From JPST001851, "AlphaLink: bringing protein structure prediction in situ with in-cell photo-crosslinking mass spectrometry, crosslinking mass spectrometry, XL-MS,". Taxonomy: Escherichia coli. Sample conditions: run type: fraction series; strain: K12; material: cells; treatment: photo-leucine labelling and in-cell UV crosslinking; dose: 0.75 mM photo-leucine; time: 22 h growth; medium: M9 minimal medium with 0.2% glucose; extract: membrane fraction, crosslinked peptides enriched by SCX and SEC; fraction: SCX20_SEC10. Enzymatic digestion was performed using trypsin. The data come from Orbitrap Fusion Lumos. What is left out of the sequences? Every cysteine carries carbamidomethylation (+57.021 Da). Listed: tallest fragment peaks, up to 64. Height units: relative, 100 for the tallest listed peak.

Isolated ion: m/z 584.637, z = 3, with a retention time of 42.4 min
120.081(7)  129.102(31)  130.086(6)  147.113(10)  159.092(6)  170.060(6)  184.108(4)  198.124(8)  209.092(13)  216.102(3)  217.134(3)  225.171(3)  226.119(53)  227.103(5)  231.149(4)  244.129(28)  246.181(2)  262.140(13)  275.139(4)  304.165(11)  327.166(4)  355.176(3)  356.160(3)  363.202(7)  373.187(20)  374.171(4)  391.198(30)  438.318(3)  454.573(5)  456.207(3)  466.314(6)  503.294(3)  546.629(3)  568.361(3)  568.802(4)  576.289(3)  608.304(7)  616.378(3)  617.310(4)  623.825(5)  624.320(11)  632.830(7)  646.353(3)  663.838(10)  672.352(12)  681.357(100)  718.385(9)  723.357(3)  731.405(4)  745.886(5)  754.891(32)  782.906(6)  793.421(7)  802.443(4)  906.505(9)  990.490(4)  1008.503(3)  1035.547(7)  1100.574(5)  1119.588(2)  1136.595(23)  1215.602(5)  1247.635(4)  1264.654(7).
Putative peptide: DKFPQTELFRVEDK
Reliability: near certain
Other contenders: none
PTMs: none
Theoretical neutral mass: 1750.8890 Da
Matched intensity: 56%
Backbone bonds with an ion: 10 of 13
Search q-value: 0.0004
Protein match: Thiosulfate-binding protein (cysP, P16700)
Position in protein: 298-311
Measured neutral mass: 1750.889 Da
Order not shown by the fragments: D1-K2, R10-E12
Matched peaks: Imm-F (120.081); y1-H2O (129.102); y1-NH3 (130.086); y1 (147.113); b2-H2O (226.119); b2-NH3 (227.103); b2 (244.129); y2 (262.140); int PQT (327.166); a3 (363.202); b3-H2O (373.187); b3-NH3 (374.171); b3 (391.198); y11+++ (454.573); int PQTE (456.207); y9++ (568.802); y10-H2O++ (623.825); y10-NH3++ (624.320); y10++ (632.830); y5 (646.353); b12++ (745.886); y12++ (754.891); y6 (793.421); y7 (906.505); y8 (1035.547); y9 (1136.595); y10-NH3 (1247.635); y10 (1264.654)